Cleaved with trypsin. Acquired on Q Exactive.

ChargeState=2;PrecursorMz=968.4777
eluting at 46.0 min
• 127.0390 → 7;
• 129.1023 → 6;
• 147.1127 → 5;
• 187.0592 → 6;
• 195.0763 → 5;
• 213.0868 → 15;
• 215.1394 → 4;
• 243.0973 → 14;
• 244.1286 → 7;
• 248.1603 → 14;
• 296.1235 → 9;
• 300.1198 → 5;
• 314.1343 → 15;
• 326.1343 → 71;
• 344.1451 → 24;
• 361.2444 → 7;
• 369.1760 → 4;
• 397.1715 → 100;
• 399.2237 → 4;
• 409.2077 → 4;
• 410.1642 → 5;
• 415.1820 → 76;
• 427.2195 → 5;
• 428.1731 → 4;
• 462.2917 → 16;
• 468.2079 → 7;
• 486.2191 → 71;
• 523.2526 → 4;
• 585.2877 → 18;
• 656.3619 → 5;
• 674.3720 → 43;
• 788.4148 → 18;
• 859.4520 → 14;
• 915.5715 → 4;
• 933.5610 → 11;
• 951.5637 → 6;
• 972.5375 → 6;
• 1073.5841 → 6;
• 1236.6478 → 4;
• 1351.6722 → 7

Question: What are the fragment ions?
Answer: 147.11 is y1 +K, 248.16 is y2 +T, 361.24 is y3 +I, 462.29 is y4 +T, 674.37 is y6 +PD, 788.41 is y7 +N, 859.45 is y8 +A, 972.54 is y9 +L, 1073.58 is y10 +T, 1236.65 is y11 +Y, 1351.67 is y12 +D, 243.10 is b2 +[Acetyl]-AE, 344.15 is b3 +T, 415.18 is b4 +A, 486.22 is b5 +A, 585.29 is b6 +V, 129.10 is y1-H2O, 656.36 is y6-H2O, 326.13 is b3-H2O, 397.17 is b4-H2O, 468.21 is b5-H2O, 213.09 is int. PD, 215.14 is int. TL, 244.13 is int. TAA, 296.12 is int. PDT-H2O, 314.13 is int. PDT, 427.22 is int. PDTI

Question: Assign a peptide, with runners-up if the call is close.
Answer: [Acetyl]-AETAAVDYTLANPDTITK
Probability: 0.99

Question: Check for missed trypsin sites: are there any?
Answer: Count: 0.